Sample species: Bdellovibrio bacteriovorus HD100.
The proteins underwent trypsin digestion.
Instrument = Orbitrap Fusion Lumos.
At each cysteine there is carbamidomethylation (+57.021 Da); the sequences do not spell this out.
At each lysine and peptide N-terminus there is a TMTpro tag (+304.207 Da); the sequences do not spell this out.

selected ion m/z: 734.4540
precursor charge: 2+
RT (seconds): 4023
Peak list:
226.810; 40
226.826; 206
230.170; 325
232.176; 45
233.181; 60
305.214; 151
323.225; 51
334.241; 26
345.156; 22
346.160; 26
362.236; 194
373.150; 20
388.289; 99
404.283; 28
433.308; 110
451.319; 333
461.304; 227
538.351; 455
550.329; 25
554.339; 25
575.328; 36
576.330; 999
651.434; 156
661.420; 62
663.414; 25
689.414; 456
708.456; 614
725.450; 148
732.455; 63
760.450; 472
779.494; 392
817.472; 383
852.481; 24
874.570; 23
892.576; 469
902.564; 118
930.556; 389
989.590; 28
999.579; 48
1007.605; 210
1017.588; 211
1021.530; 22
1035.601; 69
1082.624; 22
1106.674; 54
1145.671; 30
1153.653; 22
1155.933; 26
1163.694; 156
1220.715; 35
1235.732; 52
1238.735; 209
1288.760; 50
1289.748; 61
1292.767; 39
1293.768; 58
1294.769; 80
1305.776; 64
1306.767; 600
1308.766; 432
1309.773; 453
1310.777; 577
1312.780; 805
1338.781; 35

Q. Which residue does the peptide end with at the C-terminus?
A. Lysine, symbol K.

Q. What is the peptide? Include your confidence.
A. GVDLAGLSK
Confidence in the match: confident

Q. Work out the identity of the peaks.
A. b3 = 576.33 | y4 = 708.46 | b5 = 760.45 | y6 = 892.58 | b4 = 689.41 | y2 = 538.35 | y5 = 779.49 | b7 = 930.56 | b6 = 817.47 | y1 = 451.32 | b2 = 461.30 | b8 = 1017.59 | y7 = 1007.61 | b1 = 362.24 | y3 = 651.43 | cleaved tag = 305.21 | p-H2O++ = 725.45 | a7 = 902.56 | a2 = 433.31 | a5 = 732.46 | a4 = 661.42 | y8 = 1106.67 | b8-H2O = 999.58 | y7-H2O = 989.59 | a1 = 334.24 | y6-H2O = 874.57

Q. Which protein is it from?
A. Carbohydrate kinase, PfkB family (pfkB, Q6MPV6), residues 65 to 73.

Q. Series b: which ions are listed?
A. b1, b2, b3, b4, b5, b6, b7 and b8.